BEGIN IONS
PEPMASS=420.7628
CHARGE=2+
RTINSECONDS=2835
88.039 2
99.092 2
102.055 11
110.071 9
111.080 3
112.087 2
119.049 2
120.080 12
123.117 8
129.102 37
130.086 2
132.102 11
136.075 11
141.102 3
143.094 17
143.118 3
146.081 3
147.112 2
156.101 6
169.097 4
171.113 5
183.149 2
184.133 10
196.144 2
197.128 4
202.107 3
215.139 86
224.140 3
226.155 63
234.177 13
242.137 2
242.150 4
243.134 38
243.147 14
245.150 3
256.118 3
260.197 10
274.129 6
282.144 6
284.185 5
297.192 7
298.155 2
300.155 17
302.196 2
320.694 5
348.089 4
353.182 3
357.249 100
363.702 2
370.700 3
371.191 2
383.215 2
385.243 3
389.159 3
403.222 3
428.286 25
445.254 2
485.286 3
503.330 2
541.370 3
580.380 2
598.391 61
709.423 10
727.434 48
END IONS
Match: IEGLAPKL, probability 0.70; or LEGIIAPK, probability 0.25
More than one peptide fits the precursor and some of the fragments.
Fragment matches under the best match: {"102.055": "Imm-E", "132.102": "y1+", "141.102": "internal-AP-CO", "143.118": "internal-GL-CO", "169.097": "internal-AP", "171.113": "internal-GL", "215.139": "a2+", "226.155": "internal-PK", "242.150": "internal-GLA", "243.134": "b2+", "260.197": "y2+", "282.144": "b3-H2O+", "297.192": "internal-APK", "300.155": "b3+", "357.249": "y3+", "371.191": "internal-EGLA", "428.286": "y4+", "541.370": "y5+", "598.391": "y6+", "709.423": "b7+", "727.434": "y7+"}

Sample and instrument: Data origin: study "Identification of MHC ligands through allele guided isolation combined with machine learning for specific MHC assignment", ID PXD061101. The sample was prepared from Homo sapiens. The sample: strain: LP-1; material: cell line MHC class I immunopeptides; extract: sequential acetonitrile elution (mix). Was there a digestion step? No, the peptides were measured without protease treatment. Instrument = Q Exactive; fragmentation = HCD.